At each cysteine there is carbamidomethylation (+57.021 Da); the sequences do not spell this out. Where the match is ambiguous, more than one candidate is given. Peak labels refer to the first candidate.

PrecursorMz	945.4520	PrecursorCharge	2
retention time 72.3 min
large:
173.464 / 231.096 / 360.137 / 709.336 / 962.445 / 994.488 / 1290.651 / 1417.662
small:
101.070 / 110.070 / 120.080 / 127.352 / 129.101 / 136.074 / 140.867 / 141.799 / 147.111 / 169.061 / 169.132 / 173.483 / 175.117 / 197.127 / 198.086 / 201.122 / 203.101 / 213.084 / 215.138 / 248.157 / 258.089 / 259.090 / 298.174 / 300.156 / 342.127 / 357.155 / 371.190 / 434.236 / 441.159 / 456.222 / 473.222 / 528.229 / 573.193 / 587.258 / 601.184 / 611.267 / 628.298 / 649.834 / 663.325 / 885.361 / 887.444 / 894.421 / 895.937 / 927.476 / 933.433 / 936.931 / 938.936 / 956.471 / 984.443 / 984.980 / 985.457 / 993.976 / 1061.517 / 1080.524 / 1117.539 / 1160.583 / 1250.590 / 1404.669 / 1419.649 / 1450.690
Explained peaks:
m/z 147.111: y1
m/z 248.157: y2
m/z 434.236: y3
m/z 962.445: y8
m/z 1061.517: y9
m/z 1160.583: y10
m/z 1417.662: y12
m/z 709.336: y12^2
m/z 231.096: b2
m/z 360.137: b3
m/z 473.222: b4
m/z 985.457: b9
m/z 129.101: y1-H2O
m/z 213.084: b2-H2O
m/z 342.127: b3-H2O
m/z 203.101: a2
m/z 936.931: precursor-NH3^2
m/z 258.089: internal PC
m/z 259.090: internal EE
m/z 357.155: internal PCV
m/z 456.222: internal PCVV
Proposed peptide: TEEIPCVVGNEEVWTK (confident, 99%)
PTMs: only the fixed ones
Theoretical neutral mass: 1888.8877 Da
Backbone bonds with an ion: 10 of 15
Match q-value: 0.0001
Neutral mass: 1888.889 Da

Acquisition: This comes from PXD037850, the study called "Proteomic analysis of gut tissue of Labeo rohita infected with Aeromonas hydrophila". The material is from Labeo rohita. The sample: material: intestine tissue; treatment: vehicle (PBS injection); time: 48 hours post infection. enzyme=trypsin. These are HCD spectra acquired on Orbitrap Fusion.